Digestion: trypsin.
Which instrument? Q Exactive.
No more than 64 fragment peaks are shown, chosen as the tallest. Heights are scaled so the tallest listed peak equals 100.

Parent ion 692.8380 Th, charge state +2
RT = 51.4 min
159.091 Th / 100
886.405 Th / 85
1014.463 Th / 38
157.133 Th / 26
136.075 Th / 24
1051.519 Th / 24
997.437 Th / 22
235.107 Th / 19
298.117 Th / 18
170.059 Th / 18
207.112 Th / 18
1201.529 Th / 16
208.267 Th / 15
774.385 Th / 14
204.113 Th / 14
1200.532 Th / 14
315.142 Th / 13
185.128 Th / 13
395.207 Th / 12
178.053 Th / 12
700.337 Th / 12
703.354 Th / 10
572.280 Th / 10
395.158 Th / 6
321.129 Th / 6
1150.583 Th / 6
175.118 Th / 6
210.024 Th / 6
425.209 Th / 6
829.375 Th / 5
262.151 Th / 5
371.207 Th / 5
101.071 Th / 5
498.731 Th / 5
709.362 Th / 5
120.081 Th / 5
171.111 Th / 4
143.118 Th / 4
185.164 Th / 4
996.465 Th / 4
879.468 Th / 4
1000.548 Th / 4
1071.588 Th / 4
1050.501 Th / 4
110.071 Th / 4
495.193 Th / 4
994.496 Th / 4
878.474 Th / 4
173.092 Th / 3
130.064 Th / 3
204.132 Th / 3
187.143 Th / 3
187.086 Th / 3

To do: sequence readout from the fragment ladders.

At charge 2+, a precursor m/z of 692.8380 gives a neutral mass of 1383.661 Da.

Here is the y series, read from the C-terminus and starting from water plus a proton (19.018):
y1 175.118: +156.100 = R
y2 262.151: +87.033 = S
y3 425.209: +163.058 = Y
y4 572.280: +147.071 = F
y5 700.337: +128.057 = Q
y6 829.375: +129.038 = E
y7 886.405: +57.030 = G
y8 1014.463: +128.058 = Q
y9 1200.532: +186.069 = W
Delta (MH+ - last y): 184.14 = a gap consistent with A + L/I

b series read N-terminus first; origin at a proton (1.007):
b2 185.128: +184.121 = a gap consistent with A + L/I
b3 371.207: +186.079 = W

Sequence with mass gaps: (184.121 Da)WQGEQFYSR.

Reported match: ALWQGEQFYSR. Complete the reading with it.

- AL: calculated 184.121, observed 184.121
Its calculated mass is 1383.657 Da, and the precursor gives 1383.661.

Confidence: 0.99
Labelled peaks: 175.12 [y1], 262.15 [y2], 425.21 [y3], 572.28 [y4], 700.34 [y5], 829.38 [y6], 886.41 [y7], 1014.46 [y8], 1200.53 [y9], 185.13 [b2], 371.21 [b3], 996.47 [y8-H2O], 997.44 [y8-NH3], 498.73 [y8-H2O++], 157.13 [a2], 315.14 [WQ internal], 101.07 [Q immonium], 120.08 [F immonium], 136.08 [Y immonium], 159.09 [W immonium], 1201.53 [y9 isotope]